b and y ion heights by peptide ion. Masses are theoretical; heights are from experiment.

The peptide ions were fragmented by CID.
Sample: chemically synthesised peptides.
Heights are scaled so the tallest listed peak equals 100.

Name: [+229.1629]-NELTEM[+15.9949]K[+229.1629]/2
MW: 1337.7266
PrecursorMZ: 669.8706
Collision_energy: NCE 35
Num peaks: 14
344.2131 28 b1+
376.2757 31 y1+
377.2043 3 y4++
473.2557 100 b2+
498.2677 2 y6++
523.3112 45 y2+
586.3398 64 b3+
652.3537 38 y3+
687.3875 25 b4+
753.4014 41 y4+
816.4301 91 b5+
866.4855 50 y5+
963.4655 12 b6+
995.5281 16 y6+

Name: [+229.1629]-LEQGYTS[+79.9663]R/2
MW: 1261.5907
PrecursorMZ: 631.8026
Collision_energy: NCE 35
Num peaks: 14
342.1173 6 y2+
343.2543 16 b1+
396.1578 1 y6++
443.1650 4 y3+
472.2969 47 b2+
600.3555 100 b3+
606.2283 4 y4+
657.3769 12 b4+
663.2498 7 y5+
791.3083 3 y6+
820.4402 14 b5+
920.3510 5 y7+
921.4879 14 b6+
1088.4863 4 b7+

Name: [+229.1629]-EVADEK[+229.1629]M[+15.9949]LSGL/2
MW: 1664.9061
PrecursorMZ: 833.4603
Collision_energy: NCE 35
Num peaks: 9
359.2128 17 b1+
565.8265 17 b6++
639.3442 17 b7++
644.3453 100 b4+
695.8862 33 b8++
739.4023 50 b9++
767.9130 17 b10++
773.3879 17 b5+
1022.5754 50 y7+

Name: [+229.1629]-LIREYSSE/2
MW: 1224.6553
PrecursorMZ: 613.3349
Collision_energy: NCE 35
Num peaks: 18
235.0925 18 y2+
322.1245 23 y3+
343.2543 35 b1+
371.2447 45 b4++
385.6694 97 y6++
442.2114 2 y7++
452.7763 28 b5++
456.3383 42 b2+
485.1878 10 y4+
496.2923 52 b6++
539.8083 100 b7++
614.2304 2 y5+
741.4821 7 b4+
770.3315 18 y6+
883.4156 48 y7+
904.5453 10 b5+
991.5774 15 b6+
1078.6094 5 b7+

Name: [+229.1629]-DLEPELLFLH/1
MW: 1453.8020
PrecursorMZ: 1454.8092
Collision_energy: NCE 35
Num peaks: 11
458.2812 3 b2+
587.3238 25 b3+
684.3766 3 b4+
813.4192 25 b5+
868.4927 17 y7+
926.5032 34 b6+
997.5353 2 y8+
1039.5873 57 b7+
1110.6194 10 y9+
1186.6558 100 b8+
1299.7397 83 b9+

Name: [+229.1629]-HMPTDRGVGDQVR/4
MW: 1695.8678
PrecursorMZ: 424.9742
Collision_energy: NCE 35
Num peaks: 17
175.1190 1 y1+
184.1182 2 b1++
249.6384 4 b2++
367.2291 46 b1+
368.1915 8 y10+++
400.5424 77 y11+++
402.2459 5 y3+
432.5503 3 b10+++
443.7463 7 y8++
444.2226 8 y12+++
498.2696 19 b2+
501.2598 4 y9++
551.7836 9 y10++
574.2944 2 y5+
600.3100 100 y11++
665.8303 2 y12++
712.3511 1 b11++

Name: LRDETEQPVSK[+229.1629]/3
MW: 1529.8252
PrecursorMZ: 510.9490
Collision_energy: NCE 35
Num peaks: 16
330.2181 100 y4++
372.6798 3 b6++
376.2757 18 y1+
385.2194 6 b3+
394.2474 9 y5++
436.7090 31 b7++
458.7687 1 y6++
463.3078 87 y2+
485.2354 17 b8++
534.7697 75 b9++
562.3762 8 y3+
578.2856 23 b10++
615.3097 2 b5+
659.4290 31 y4+
744.3522 7 b6+
872.4108 50 b7+

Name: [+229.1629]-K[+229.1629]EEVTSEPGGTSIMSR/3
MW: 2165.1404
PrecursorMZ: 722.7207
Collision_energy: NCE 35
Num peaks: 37
294.2177 1 b1++
358.7390 10 b2++
376.1920 3 y7++
393.1915 3 y3+
423.2603 22 b3++
453.2291 12 y9++
472.7945 9 b4++
506.2755 2 y4+
523.3184 12 b5++
566.8344 24 b6++
587.4281 2 b1+
593.3076 4 y5+
631.3557 100 b7++
679.8820 5 b8++
694.3552 4 y6+
708.3928 12 b9++
716.4707 2 b2+
736.9035 3 b10++
751.3767 5 y7+
787.4273 4 b11++
790.3671 1 y15++
808.3982 12 y8+
830.9434 6 b12++
845.5133 3 b3+
887.4854 8 b13++
905.4509 79 y9+
944.5817 4 b4+
953.0056 2 b14++
996.5216 6 b15++
1034.4935 5 y10+
1045.6294 2 b5+
1121.5255 7 y11+
1132.6614 2 b6+
1222.5732 7 y12+
1261.7040 8 b7+
1321.6416 3 y13+
1450.6842 2 y14+

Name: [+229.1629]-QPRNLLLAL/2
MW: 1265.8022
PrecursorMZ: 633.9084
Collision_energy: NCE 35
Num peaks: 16
203.1390 2 y2+
358.2288 16 b1+
363.2164 7 b4++
419.7585 6 b5++
455.2816 1 b2+
476.3005 49 b6++
532.8425 100 b7++
542.3912 1 y5+
568.3611 53 b8++
611.3827 3 b3+
725.4256 1 b4+
838.5096 3 b5+
909.5880 29 y8+
951.5937 14 b6+
1064.6777 9 b7+
1135.7148 2 b8+

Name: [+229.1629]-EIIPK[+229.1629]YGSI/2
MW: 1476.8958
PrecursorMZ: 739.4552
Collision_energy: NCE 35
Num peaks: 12
359.2128 22 b1+
472.2969 38 b2+
520.3494 12 b5++
585.3809 50 b3+
601.8811 19 b6++
630.3918 14 b7++
673.9078 20 b8++
682.4337 56 b4+
796.4766 4 y5+
893.5294 100 y6+
1006.6135 26 y7+
1119.6975 19 y8+

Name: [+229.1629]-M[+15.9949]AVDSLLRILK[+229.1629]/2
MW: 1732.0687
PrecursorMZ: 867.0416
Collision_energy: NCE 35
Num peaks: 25
376.2757 19 y1+
377.2056 6 b1+
448.2427 2 b2+
489.3598 9 y2+
492.8602 2 y6++
536.3762 92 y7++
547.3112 3 b3+
566.3233 1 b8++
593.8896 2 y8++
602.4438 9 y3+
622.8654 1 b9++
662.3381 56 b4+
679.4073 13 b10++
749.3701 3 b5+
758.5450 7 y4+
871.6290 5 y5+
975.5382 3 b7+
984.7131 3 y6+
1071.7451 100 y7+
1131.6394 3 b8+
1186.7721 12 y8+
1244.7234 3 b9+
1285.8405 6 y9+
1356.8776 9 y10+
1357.8075 17 b10+